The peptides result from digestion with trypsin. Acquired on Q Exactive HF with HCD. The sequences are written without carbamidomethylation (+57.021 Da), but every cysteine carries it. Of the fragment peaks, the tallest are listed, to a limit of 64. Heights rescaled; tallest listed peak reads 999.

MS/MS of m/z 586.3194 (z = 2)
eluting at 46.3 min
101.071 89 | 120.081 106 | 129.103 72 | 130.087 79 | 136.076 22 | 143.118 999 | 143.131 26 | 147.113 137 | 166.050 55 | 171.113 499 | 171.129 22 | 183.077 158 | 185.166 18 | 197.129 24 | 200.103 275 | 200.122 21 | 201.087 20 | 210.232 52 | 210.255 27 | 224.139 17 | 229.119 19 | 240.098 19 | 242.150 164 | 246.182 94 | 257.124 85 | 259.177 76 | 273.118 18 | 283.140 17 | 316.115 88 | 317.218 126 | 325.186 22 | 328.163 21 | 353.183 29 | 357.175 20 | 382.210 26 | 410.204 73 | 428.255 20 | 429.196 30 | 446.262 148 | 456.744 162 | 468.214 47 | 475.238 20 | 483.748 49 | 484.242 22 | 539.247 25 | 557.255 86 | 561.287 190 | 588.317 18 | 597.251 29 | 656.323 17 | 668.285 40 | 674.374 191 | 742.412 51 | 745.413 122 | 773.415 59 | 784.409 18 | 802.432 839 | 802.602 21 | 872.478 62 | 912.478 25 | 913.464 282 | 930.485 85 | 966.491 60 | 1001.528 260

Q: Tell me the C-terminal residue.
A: Lysine, i.e. K.

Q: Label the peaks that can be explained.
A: {"y1": 147.113, "y2": 246.182, "y3": 317.218, "y4": 446.262, "y5": 561.287, "y6": 674.374, "y7": 745.413, "y8": 802.432, "y9": 930.485, "y10": 1001.528, "b2": 171.113, "b3": 242.150, "y1-H2O": 129.103, "y1-NH3": 130.087, "y4-H2O": 428.255, "y8-H2O": 784.409, "y9-H2O": 912.478, "y9-NH3": 913.464, "y9-H2O++": 456.744, "b3-H2O": 224.139, "b4-NH3": 353.183, "b5-NH3": 410.204, "a2": 143.118, "internal EA-H2O": 183.077, "internal AQ": 200.103, "internal EA": 201.087, "internal LD": 229.119, "internal AQG": 257.124, "internal DEA": 316.115, "internal AQGA": 328.163, "internal GALD": 357.175, "internal ALDE": 429.196, "Q immonium": 101.071}

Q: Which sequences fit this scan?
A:
  GIAQGALDEAVK: very high

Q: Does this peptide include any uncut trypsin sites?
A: Missed sites: 0.

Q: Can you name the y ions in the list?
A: y1, y2, y3, y4, y5, y6, y7, y8, y9 and y10.

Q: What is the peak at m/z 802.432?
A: The signal at m/z 802.432 corresponds to y8, namely the last 8 residues (GALDEAVK), charge 1+.

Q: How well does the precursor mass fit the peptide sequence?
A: The theoretical m/z is 586.3195, which gives an error of -0.2 ppm.